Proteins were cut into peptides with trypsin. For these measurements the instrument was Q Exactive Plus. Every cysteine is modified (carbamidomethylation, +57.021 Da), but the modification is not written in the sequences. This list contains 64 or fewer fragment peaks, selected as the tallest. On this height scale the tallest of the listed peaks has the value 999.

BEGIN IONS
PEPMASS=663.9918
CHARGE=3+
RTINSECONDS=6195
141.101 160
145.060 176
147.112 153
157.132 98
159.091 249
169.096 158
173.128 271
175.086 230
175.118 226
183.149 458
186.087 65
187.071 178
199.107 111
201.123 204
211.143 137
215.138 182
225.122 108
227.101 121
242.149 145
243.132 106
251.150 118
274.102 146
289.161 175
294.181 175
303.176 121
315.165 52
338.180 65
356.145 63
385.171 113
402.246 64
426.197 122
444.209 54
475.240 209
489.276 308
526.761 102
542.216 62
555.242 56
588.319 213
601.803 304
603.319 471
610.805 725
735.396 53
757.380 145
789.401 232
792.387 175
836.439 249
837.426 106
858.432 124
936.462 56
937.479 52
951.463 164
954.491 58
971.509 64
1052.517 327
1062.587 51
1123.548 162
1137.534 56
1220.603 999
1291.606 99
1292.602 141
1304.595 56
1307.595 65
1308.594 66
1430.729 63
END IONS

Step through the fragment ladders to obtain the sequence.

The neutral mass of the precursor (m/z 663.9918, 3+) is 1988.954 Da.

y ions in order from the C-terminus, measured from water plus a proton (19.018):
y1 175.118: +156.100 = R
y2 338.180: +163.062 = Y
y3 475.240: +137.060 = H
y4 588.319: +113.079 = L/I
y5 735.396: +147.077 = F
y6 836.439: +101.043 = T
y7 951.463: +115.024 = D
y8 1052.517: +101.054 = T
y9 1123.548: +71.031 = A
y10 1220.603: +97.055 = P
y12 1430.729: +210.126 = maybe L/I + P; order not shown
Subtracting the last y ion from MH+: 559.23 = unidentified residues

From the N-terminus, the b series, with one proton (1.007) as its origin:
b2 145.060: +144.053 = maybe G + S; order not shown
b3 274.102: +129.042 = E

Across the two ladders, b 274.102 to the complement of y 1430.729: 286.14 = unidentified residues

Combined: <gap 144.053>E<gap 286.14><gap 210.126>PATDTFLHYR. These steps give only the mass of each gap. Each L may be isoleucine.

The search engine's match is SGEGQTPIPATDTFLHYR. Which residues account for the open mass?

SG weighs 144.053, for the gap of 144.053.
GQT weighs 286.128, for the gap of 286.14.
PI weighs 210.137, for the gap of 210.126.
Its calculated mass is 1988.959 Da, and the precursor gives 1988.954.

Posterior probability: 0.99
Peaks accounted for: 141.101 (int(PA-CO)), 145.060 (b2), 169.096 (int(PA)), 175.118 (y1), 183.149 (int(PI-CO)), 186.087 (int(GQ)), 187.071 (int(GE)), 199.107 (int(TP)), 211.143 (int(PI)), 251.150 (int(LH)), 274.102 (b3), 338.180 (y2), 385.171 (int(PATD)), 475.240 (y3), 526.761 (y8²⁺), 542.216 (b6-H2O), 588.319 (y4), 601.803 (y10-H2O²⁺), 610.805 (y10²⁺), 735.396 (y5), 836.439 (y6), 951.463 (y7), 1052.517 (y8), 1123.548 (y9), 1220.603 (y10), 1430.729 (y12)